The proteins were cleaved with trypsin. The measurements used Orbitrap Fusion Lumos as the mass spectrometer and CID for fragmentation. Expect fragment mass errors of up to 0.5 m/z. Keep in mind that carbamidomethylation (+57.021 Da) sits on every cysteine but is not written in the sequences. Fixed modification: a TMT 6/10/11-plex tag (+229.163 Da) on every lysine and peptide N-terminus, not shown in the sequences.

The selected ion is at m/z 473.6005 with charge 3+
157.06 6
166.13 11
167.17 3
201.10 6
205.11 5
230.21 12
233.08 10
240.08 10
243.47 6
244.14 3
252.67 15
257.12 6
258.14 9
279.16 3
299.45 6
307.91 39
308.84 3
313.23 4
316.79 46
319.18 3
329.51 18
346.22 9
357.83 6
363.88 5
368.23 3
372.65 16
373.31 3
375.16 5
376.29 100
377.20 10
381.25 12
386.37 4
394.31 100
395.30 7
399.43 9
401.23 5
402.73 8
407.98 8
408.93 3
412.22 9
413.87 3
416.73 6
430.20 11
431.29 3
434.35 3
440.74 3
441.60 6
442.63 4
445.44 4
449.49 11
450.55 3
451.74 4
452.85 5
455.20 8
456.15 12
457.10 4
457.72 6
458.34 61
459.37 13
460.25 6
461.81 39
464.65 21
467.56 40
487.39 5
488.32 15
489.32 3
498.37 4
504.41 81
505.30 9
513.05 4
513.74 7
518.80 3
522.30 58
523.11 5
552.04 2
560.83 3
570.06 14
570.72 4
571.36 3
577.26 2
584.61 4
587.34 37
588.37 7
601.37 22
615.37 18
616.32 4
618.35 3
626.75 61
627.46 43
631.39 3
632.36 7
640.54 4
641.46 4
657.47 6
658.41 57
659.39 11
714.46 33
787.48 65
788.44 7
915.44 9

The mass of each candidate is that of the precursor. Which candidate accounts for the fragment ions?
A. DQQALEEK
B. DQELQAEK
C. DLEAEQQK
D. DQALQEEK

Answer: C
Matches (b and y ions) = 4 for A, 4 for B, 12 for C and 5 for D.

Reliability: very strong, 99%
Peak identities:
m/z 252.67: y2++
m/z 316.79: y3++
m/z 376.29: y1
m/z 377.20: y1 isotope
m/z 381.25: y4++
m/z 394.31: b5++
m/z 407.98: y5-H2O++
m/z 449.49: b6-H2O++
m/z 458.34: b2 or b6++
m/z 467.56: prec-H2O+++
m/z 487.39: y2-NH3
m/z 504.41: y2
m/z 505.30: y2 isotope
m/z 522.30: b7++
m/z 587.34: b3
m/z 588.37: b3 isotope
m/z 615.37: y3-NH3
m/z 616.32: y3-NH3 isotope
m/z 632.36: y3
m/z 658.41: b4
m/z 659.39: b4 isotope
m/z 787.48: b5
m/z 788.44: b5 isotope
m/z 915.44: b6